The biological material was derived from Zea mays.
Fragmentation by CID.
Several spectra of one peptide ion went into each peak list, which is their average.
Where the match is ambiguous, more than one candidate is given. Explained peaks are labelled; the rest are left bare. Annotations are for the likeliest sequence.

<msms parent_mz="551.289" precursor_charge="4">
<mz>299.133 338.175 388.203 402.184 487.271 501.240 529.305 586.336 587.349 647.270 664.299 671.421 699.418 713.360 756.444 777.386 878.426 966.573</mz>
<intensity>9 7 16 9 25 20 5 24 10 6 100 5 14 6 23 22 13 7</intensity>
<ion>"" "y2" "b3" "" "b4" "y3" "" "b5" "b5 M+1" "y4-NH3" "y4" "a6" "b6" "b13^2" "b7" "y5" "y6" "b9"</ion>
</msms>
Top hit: IHHVVIGPLEDNTIYYYR, probability 99%
Modified residues: none | Elemental formula: C103H152N26O28 | Explained intensity: 93% | Bonds covered: 11 of 17 | Order not shown by the fragments: I1-H3, P8-L9, E10-N12, Y17-R18